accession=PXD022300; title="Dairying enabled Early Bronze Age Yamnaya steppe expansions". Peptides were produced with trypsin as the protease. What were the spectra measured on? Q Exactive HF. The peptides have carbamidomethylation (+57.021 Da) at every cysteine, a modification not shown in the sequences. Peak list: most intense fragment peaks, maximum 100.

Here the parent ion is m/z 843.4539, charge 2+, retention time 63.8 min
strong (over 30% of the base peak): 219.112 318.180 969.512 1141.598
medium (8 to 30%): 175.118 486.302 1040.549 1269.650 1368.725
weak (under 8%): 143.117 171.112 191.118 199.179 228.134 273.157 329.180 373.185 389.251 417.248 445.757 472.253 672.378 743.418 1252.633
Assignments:
y(1)+ 175.12
y(3)+ 389.25
y(4)+ 486.30
y(5)+ 672.38
y(6)+ 743.42
y(8)+ 969.51
y(9)+ 1040.55
y(10)+ 1141.60
y(11)+ 1269.65
y(12)+ 1368.73
b(2)+ 219.11
b(3)+ 318.18
b(4)+ 417.25
y(11)-NH3+ 1252.63
a(2)+ 191.12
int AV-CO 143.12
int AV 171.11
int VQ 228.13
int VQT 329.18
Peptide call: FAVVQTAPEAWPTLR
Match probability: 99%
Competing matches: -
PTMs: none | Matched intensity: 97% | Bond coverage: 11 of 14 | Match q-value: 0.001 | Measured neutral mass: 1684.893 Da | Order taken from the database: F1-A2, P8-E9, T13-L14